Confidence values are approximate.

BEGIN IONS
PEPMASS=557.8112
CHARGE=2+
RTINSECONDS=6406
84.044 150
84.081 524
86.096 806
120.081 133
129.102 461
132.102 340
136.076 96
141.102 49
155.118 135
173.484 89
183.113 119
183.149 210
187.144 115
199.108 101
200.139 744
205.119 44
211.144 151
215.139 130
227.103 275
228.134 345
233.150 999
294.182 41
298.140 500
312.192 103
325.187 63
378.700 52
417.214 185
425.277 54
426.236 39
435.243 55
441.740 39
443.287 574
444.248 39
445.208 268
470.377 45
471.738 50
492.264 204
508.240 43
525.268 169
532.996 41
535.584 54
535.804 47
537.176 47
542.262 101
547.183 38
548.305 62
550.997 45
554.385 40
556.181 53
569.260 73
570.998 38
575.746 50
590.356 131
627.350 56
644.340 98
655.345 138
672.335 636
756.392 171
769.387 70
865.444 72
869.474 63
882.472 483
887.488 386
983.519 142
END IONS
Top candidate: NLPEAFPITL
Confidence: 0.99
Could also be: none in contention
Modifications: none
Formula: C53H83N11O15
Calculated monoisotopic mass: 1113.6070 Da
Precursor error: +0.7 ppm
Intensity explained: 73%
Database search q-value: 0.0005
Protein match: Deubiquitinating protein VCPIP1 (VCPIP1, Q96JH7)
Residues: 587-596
Taxon: Homo sapiens
Precursor neutral mass: 1113.608 Da
Order taken from the database: N1-L2, E4-A5
Peak assignments:
mz,ion
132.10,y(1)
233.15,y(2)
443.29,y(4)
590.36,y(5)
887.49,y(8)
228.13,b(2)
325.19,b(3)
525.27,b(5)
672.34,b(6)
769.39,b(7)
882.47,b(8)
983.52,b(9)
215.14,y(2)-H2O
425.28,y(4)-H2O
869.47,y(8)-H2O
508.24,b(5)-NH3
865.44,b(8)-NH3
200.14,a(2)
644.34,a(6)
183.15,int LP-CO
199.11,int PE-CO
211.14,int LP
227.10,int PE
294.18,int PIT-H2O
298.14,int PEA
312.19,int PIT
445.21,int PEAF
542.26,int PEAFP
655.35,int PEAFPI
84.04,imm. E-H2O
86.10,imm. L/I
120.08,imm. F

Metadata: Sample from Homo sapiens. Sample conditions: run type: fraction series; strain: SK-N-MC expressing HLA-A*02:01; material: cells; health: Ewing sarcoma; treatment: interferon gamma; dose: 100 IU/mL; time: 24 h; extract: HLA class I peptides (bb7.2 immunoprecipitation); fraction: 6. There was no protease digestion in this experiment. MS instrument: Orbitrap Fusion | fragmentation: HCD.